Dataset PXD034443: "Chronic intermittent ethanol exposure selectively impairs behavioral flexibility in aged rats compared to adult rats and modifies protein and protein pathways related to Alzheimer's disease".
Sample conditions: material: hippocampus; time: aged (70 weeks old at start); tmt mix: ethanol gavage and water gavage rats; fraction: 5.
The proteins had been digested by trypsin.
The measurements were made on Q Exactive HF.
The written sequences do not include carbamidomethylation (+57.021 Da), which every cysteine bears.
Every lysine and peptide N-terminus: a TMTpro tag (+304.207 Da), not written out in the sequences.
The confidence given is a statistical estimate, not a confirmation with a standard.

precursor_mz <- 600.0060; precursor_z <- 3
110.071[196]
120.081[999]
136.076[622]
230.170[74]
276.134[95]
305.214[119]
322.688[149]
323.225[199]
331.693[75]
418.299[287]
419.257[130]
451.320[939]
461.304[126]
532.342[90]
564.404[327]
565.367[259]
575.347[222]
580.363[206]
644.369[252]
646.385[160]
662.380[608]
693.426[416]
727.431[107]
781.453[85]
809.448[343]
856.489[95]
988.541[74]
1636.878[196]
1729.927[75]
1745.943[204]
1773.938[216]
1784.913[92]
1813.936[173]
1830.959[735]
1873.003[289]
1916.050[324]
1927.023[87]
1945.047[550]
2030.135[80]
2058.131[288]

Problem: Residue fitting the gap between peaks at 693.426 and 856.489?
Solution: Taking the difference yields 163.063, in agreement with tyrosine (Y), residue mass 163.063.

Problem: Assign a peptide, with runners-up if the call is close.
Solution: IFQYTNFEK
Conf.: high

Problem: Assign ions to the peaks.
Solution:
- 451.32: y1
- 580.36: y2
- 727.43: y3
- 418.30: b1
- 565.37: b2
- 693.43: b3
- 856.49: b4
- 120.08: imm. F
- 136.08: imm. Y
- 305.21: tag ion

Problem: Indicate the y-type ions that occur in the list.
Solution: y1, y2 and y3.

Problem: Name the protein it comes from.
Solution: Geranylgeranyl transferase type-1 subunit beta (Pggt1b, P53610), residues 285 to 293.